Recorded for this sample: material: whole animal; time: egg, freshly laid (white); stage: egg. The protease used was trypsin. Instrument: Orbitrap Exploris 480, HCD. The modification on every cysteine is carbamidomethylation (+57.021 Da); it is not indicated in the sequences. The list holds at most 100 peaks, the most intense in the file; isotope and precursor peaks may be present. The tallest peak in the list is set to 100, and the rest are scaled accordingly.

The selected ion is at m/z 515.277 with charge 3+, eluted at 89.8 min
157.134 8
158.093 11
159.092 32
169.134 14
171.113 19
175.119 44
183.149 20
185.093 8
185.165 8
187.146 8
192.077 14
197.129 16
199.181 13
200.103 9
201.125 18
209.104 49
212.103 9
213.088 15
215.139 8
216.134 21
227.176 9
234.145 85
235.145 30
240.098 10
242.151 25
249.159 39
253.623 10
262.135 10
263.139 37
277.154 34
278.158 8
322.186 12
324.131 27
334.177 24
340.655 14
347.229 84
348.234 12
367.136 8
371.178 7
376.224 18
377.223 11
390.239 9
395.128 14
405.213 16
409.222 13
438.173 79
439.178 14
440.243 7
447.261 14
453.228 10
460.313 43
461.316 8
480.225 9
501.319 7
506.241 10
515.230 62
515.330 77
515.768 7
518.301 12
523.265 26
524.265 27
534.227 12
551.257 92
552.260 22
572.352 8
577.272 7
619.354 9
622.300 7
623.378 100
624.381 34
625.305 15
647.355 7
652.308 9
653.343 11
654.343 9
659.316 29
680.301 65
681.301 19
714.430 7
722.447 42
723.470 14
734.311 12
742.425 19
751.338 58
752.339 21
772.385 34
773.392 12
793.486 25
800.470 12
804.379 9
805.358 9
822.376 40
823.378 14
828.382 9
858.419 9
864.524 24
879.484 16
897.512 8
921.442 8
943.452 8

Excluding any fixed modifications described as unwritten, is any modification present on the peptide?
The answer is no.

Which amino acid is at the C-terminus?
Lysine (K)

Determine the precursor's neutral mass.
Computed: 1542.809 Da. Method: (m/z − 1.00728) × 3.

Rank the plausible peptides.
AHDNLEAAVYILSK
Probability: 99%

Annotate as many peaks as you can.
y5 623.378, b5 551.257, y2 234.145, y3 347.229, b4 438.173, b6 680.301, b7 751.338, b2 209.104, y4 460.313, y6 722.447, b8 822.376, YI-CO internal 249.159, VY internal 263.139, y5 M+1 624.381, YI internal 277.154, VY-CO internal 235.145, b3 324.131, a5 523.265, AAV internal 242.151, y7 793.486, AVY internal 334.177, y8 864.524, b5 M+1 552.260, b7 M+1 752.339, y2-H2O 216.134, AV internal 171.113, b6 M+1 681.301, LS internal 201.125, VYI internal 376.224, AAVY internal 405.213, AVYI internal 447.261, b6(2+) 340.655, b8 M+1 823.378, b4 M+1 439.178, IL-CO internal 199.181, y3 M+1 348.234, b5-NH3 534.227, b7-NH3 734.311, IL internal 227.176, YIL internal 390.239, a6 652.308, HDN internal 367.136, y4 M+1 461.316, b9 921.442, YI internal M+1 278.158

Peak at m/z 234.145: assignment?
That's y2 at m/z 234.145, in other words the last 2 residues (SK), charge 1+.

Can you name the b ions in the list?
b2, b3, b4, b5, b6, b7, b8 and b9.

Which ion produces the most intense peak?
m/z: 623.378 | Ion: y5 | Description: the last 5 residues (YILSK), charge 1+

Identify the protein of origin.
Elongation factor Tu (692807, Q2F6A6), residues 349 to 362.